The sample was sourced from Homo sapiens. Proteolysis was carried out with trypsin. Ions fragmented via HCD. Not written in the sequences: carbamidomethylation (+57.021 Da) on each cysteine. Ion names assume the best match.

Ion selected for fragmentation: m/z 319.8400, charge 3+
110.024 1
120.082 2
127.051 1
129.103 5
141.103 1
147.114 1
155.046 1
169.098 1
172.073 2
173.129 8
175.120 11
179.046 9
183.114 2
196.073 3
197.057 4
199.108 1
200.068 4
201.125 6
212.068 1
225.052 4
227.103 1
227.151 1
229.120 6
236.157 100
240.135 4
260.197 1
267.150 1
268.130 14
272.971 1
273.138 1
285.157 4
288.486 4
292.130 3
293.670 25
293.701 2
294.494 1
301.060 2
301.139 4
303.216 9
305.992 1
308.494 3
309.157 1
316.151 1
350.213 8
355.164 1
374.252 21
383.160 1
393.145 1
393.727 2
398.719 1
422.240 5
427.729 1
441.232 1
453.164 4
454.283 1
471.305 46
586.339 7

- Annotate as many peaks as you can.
  - 175.120: y1
- 303.216: y2
- 374.252: y3
- 471.305: y4
- 236.157: y4^2
- 586.339: y5
- 293.670: y5^2
- 350.213: y6^2
- 393.727: y7^2
- 422.240: y8^2
- 172.073: b2
- 454.283: y4-NH3
- 285.157: y5-NH3^2
- 155.046: b2-NH3
- 355.164: b4-NH3
- 141.103: internal PA-CO
- 169.098: internal PA
- 173.129: internal SL-CO
- 183.114: internal SL-H2O
- 201.125: internal SL
- 229.120: internal LD
- 316.151: internal SLD

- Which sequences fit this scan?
  NGSLDPAKR
Probability: 0.90